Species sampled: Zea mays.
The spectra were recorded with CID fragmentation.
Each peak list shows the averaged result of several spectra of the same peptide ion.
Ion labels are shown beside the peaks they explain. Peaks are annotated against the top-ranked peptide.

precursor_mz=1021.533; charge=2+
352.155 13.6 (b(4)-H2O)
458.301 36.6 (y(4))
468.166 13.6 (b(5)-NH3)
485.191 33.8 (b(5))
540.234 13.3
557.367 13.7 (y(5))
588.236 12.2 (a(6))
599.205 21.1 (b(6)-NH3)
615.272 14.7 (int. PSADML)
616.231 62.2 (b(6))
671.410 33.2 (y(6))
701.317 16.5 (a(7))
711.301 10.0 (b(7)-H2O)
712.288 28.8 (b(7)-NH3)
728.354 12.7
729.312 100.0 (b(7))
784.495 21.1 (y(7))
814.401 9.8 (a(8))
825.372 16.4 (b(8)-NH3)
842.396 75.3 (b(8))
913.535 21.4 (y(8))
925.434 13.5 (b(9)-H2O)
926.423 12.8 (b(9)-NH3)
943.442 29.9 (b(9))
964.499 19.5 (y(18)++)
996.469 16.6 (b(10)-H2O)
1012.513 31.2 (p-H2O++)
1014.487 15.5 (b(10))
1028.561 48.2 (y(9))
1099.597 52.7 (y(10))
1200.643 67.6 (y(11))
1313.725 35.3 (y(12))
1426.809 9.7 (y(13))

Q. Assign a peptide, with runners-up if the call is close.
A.
* NPSADMLLTADELNVGLIR: near certain, 99%

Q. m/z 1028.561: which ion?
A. The peak at m/z 1028.561 comes from y(9), that is, the last 9 residues (DELNVGLIR), charge 1+.

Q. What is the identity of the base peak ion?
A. That peak, m/z 729.312, is b(7): the first 7 residues (NPSADML), charge 1+.